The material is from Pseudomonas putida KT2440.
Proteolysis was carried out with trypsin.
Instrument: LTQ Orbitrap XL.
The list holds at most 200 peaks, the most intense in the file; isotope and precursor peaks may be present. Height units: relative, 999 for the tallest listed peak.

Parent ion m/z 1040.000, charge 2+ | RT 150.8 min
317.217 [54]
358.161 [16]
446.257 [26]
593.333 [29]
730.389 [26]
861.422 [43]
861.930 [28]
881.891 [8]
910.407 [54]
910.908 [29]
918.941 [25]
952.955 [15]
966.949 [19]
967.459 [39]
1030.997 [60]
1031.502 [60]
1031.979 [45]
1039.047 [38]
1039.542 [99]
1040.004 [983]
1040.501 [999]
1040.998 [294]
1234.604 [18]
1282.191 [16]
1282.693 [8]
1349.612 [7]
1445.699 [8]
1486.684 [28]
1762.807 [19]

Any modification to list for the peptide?
No modifications to list.

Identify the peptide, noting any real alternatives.
1. LEDYLDEESRVHFEGLK (confidence 0.99)

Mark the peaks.
317.217: y3, 358.161: b3, 446.257: y4, 593.333: y5, 730.389: y6, 861.422: y14^2, 861.930: y14^2 M+1, 881.891: b14^2, 910.407: b15^2, 910.908: b15^2 M+1, 918.941: y15^2, 966.949: b16^2, 967.459: b16^2 M+1, 1030.997: precursor-H2O^2, 1031.502: precursor-H2O^2 M+1, 1040.004: precursor^2, 1040.501: precursor^2 M+1, 1040.998: precursor^2 M+2, 1349.612: b11, 1445.699: y12, 1486.684: b12, 1762.807: b14

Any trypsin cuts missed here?
Missed cleavages: 1; C-terminal to R10.